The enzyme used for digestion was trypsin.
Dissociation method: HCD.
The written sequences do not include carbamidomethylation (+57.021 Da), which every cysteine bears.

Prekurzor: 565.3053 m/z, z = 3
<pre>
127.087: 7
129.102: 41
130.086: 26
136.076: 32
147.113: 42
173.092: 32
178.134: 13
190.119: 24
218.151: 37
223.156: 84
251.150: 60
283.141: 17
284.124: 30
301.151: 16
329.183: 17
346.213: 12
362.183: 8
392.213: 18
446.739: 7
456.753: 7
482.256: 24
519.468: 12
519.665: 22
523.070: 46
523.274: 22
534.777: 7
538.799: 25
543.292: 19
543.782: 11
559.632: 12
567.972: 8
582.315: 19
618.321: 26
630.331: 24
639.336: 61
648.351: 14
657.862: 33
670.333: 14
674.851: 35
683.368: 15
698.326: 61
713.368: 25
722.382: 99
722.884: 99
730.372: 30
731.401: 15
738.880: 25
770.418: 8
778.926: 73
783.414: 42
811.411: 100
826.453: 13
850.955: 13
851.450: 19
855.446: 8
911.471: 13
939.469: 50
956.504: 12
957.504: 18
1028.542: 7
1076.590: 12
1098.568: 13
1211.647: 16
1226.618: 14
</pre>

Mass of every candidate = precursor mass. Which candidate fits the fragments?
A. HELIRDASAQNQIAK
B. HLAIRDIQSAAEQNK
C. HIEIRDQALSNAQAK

C
Compare the matched b and y ions: 7 for A, 5 for B and 18 for C.

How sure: 99%
Assignments: y1 = 147.113, y2 = 218.151, y3 = 346.213, y6 = 618.321, y7 = 731.401, y10(2+) = 523.274, y12(2+) = 657.862, y13(2+) = 722.382, y14(2+) = 778.926, b2 = 251.150, b7(2+) = 446.739, b8(2+) = 482.256, b9 = 1076.590, b9(2+) = 538.799, b10(2+) = 582.315, b11(2+) = 639.336, b12(2+) = 674.851, b13(2+) = 738.880, y1-H2O = 129.102, y1-NH3 = 130.086, y3-NH3 = 329.183, y6-NH3(2+) = 301.151, y9-H2O(2+) = 456.753, y13-H2O(2+) = 713.368, y14-NH3(2+) = 770.418, b3-H2O = 362.183, b11-H2O(2+) = 630.331, b13-NH3(2+) = 730.372, a2 = 223.156, precursor-NH3(3+) = 559.632, y13(2+) iso1 = 722.884